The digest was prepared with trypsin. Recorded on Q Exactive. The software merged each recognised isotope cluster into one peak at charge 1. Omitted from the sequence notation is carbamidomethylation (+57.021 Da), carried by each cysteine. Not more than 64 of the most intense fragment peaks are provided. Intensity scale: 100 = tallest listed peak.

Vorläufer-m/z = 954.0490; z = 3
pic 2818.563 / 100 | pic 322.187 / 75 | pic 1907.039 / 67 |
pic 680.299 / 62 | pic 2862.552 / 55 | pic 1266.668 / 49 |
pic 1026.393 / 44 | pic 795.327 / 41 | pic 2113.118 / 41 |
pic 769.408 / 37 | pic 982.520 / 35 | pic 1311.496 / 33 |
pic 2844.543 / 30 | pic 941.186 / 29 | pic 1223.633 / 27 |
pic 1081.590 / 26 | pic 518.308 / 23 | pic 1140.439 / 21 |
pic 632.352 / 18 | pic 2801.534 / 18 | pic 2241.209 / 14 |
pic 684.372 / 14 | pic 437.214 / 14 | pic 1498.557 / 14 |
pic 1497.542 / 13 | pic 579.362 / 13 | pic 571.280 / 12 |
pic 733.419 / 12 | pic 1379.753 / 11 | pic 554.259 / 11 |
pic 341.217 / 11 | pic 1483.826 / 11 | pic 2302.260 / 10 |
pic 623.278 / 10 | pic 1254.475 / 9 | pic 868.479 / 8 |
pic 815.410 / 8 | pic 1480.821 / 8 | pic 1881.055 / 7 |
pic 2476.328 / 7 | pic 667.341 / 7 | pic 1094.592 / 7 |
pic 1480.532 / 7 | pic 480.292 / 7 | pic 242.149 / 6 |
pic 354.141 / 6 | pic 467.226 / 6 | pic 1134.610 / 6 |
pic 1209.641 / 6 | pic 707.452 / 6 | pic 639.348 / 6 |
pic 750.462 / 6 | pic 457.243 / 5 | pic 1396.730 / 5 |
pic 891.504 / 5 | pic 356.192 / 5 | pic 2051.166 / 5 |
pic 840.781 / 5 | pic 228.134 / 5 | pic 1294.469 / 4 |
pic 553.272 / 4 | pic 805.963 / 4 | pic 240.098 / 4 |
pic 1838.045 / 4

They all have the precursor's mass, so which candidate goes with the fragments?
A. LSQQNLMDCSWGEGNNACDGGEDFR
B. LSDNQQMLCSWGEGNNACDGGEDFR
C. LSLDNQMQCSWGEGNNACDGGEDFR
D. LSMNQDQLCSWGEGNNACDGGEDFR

LSQQNLMDCSWGEGNNACDGGEDFR, listed as A. Matched ions (b and y): 14 for A, 10 for B, 10 for C and 10 for D.

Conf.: 99%
Fragment matches: 322.187 = y(2); 356.192 = int QNL; 437.214 = y(3); 457.243 = b(4); 553.272 = b(5)-H2O; 554.259 = b(5)-NH3; 571.280 = b(5); 623.278 = y(5); 667.341 = b(6)-NH3; 680.299 = y(6); 684.372 = b(6); 795.327 = y(7); 815.410 = b(7); 1026.393 = y(9); 1140.439 = y(10); 1254.475 = y(11); 1294.469 = y(12)-NH3; 1311.496 = y(12); 1480.532 = y(14)-NH3; 1497.542 = y(14); 1498.557 = y(14) 13C